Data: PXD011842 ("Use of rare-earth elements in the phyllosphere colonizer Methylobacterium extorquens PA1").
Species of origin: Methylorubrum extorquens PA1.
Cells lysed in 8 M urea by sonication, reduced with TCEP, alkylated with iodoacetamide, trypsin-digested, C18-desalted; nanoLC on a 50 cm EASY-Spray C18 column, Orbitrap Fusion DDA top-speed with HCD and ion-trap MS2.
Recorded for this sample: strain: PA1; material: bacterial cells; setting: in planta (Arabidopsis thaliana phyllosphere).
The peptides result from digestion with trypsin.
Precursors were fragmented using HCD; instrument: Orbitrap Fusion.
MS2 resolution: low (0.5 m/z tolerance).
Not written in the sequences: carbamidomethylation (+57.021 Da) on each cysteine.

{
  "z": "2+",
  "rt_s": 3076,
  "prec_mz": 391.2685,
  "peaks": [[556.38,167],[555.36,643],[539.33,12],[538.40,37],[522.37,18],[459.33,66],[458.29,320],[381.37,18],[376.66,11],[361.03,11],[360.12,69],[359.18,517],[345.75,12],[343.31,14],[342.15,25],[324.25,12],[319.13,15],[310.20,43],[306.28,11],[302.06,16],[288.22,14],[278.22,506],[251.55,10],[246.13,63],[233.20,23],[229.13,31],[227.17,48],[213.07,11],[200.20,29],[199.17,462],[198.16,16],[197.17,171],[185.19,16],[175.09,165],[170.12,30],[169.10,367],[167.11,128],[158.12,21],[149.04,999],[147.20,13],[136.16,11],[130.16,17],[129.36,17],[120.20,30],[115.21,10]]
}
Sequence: LLPVLAR 99%
Mods: none; Chemical formula: C37H68N10O8; Monoisotopic mass: 780.5222 Da; Share of listed intensity explained: 60%; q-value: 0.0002; Order taken from the database: none
Fragment ions: 555.36 y5, 359.18 y3, 278.22 y5 2+, 199.17 a2, 458.29 y4, 556.38 y5 13C, 175.09 y1, 360.12 y3 13C, 459.33 y4 13C, 246.13 y2, 227.17 b2, 538.40 y5-NH3, 229.13 y2-NH3, 342.15 y3-NH3, 158.12 y1-NH3, 539.33 y5-NH3 13C